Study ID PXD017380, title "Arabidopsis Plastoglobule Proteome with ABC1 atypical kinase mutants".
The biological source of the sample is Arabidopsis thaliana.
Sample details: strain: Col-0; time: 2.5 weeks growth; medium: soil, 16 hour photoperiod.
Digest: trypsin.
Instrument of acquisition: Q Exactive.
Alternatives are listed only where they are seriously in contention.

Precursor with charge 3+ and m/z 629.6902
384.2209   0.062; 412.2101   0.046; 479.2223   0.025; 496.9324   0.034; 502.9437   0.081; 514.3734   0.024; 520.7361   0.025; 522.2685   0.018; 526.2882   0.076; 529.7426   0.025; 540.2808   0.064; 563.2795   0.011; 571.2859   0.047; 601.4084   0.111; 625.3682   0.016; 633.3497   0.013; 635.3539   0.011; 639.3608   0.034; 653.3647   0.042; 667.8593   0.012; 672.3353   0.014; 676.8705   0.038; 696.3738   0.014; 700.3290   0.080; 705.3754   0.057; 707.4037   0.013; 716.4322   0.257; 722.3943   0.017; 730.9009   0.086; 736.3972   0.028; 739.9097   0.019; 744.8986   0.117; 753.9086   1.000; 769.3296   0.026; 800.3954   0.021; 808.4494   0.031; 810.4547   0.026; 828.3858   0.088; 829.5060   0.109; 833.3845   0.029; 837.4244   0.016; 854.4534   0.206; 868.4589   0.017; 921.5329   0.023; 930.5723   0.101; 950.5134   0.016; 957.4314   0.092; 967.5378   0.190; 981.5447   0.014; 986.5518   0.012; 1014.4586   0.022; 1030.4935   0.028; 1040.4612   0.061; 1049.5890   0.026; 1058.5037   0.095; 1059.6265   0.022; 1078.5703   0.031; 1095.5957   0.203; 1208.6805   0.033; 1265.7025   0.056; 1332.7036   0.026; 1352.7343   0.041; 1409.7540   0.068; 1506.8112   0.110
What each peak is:
  540.2808 int. PGSGLQ
  633.3497 y11++
  639.3608 y5+
  667.8593 y12-H2O++
  676.8705 y12++
  696.3738 y13-H2O++
  705.3754 y13++
  744.8986 y14-H2O++
  753.9086 y14++
  810.4547 y15++
  837.4244 y7-NH3+
  854.4534 y7+
  950.5134 y8-NH3+
  967.5378 y8+
  1078.5703 y9-NH3+
  1095.5957 y9+
  1208.6805 y10+
  1265.7025 y11+
  1352.7343 y12+
  1409.7540 y13+
  1506.8112 y14+
Likeliest peptide: AVPIPGSGLQLTNIS[Formyl]HVR, 0.80